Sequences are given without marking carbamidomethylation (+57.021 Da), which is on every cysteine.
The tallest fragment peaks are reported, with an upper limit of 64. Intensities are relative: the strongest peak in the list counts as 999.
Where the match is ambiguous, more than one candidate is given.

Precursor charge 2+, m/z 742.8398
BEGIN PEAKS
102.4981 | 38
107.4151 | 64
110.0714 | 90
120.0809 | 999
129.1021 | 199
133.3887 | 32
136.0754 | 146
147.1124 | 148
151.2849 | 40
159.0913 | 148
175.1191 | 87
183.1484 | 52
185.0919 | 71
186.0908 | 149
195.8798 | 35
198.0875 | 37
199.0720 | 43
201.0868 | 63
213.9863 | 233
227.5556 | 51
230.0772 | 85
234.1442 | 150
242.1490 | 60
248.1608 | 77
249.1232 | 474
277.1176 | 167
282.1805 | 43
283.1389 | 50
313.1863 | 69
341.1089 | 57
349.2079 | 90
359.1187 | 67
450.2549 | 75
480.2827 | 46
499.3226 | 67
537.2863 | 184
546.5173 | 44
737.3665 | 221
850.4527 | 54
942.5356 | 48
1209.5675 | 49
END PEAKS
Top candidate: FENDELAESTTTK [high, 99%]
PTMs: none | Cleavages seen: 8 of 12 | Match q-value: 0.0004 | Protein: Exosome complex protein LRP1 (LRP1, P38801) | Location: 142-154 | Taxon: Saccharomyces cerevisiae | Residues whose order the peaks leave open: F1-E2, N3-E5, A7-E8
Assigned peaks: 147.11 y1 +K, 248.16 y2 +T, 349.21 y3 +T, 450.25 y4 +T, 537.29 y5 +S, 737.37 y7 +AE, 850.45 y8 +L, 277.12 b2 +FE, 129.10 y1-H2O, 249.12 a2, 201.09 int AE, 230.08 int ND, 341.11 int END-H2O, 359.12 int END, 120.08 F immonium

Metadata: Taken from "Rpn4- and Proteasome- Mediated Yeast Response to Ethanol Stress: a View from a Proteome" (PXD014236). Sample species: Saccharomyces cerevisiae. Recorded for this sample: medium: YPD. Enzyme used for proteolysis: trypsin. Recorded on Q Exactive HF.